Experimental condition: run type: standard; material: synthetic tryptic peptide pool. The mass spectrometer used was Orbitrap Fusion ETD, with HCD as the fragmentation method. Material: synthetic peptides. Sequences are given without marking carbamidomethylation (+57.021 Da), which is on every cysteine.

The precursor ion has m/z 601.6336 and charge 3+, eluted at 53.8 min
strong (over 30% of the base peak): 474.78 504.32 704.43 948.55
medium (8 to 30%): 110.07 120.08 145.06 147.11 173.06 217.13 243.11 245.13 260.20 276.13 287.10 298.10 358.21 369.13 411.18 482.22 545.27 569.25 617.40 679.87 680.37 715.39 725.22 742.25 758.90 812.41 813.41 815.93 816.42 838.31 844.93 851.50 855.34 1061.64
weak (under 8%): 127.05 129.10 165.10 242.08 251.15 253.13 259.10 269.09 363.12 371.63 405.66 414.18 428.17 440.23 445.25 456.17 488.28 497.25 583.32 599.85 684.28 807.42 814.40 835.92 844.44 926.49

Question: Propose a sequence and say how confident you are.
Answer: DGNSACHLPFSLPFLK
Probability correct: 0.99

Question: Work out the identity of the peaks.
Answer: y1 +K = 147.11 | y2 +L = 260.20 | y4 +PF = 504.32 | y5 +L = 617.40 | y6 +S = 704.43 | y7 +F = 851.50 | y8 +P = 948.55 | y8²⁺ = 474.78 | y9 +L = 1061.64 | y10²⁺ +H = 599.85 | y11²⁺ +C = 679.87 | y12²⁺ +A = 715.39 | y13²⁺ +S = 758.90 | y14²⁺ +N = 815.93 | y15²⁺ +G = 844.44 | b2 +DG = 173.06 | b3 +N = 287.10 | b7 = 742.25 | b7²⁺ = 371.63 | b8 +L = 855.34 | b8²⁺ = 428.17 | y1-H2O = 129.10 | y14-NH3²⁺ = 807.42 | y15-NH3²⁺ = 835.92 | b3-H2O = 269.09 | b7-NH3 = 725.22 | b7-NH3²⁺ = 363.12 | b8-NH3 = 838.31 | a2 = 145.06 | a3 = 259.10 | internal-PF-CO = 217.13 | internal-PF = 245.13 | internal-HL = 251.15 | internal-CH = 298.10 | internal-LPF = 358.21 | internal-ACH = 369.13 | internal-CHL = 411.18 | internal-LPFS = 445.25 | internal-SACH = 456.17 | internal-ACHL = 482.22 | immonium H = 110.07 | immonium F = 120.08 | y11²⁺ 13C = 680.37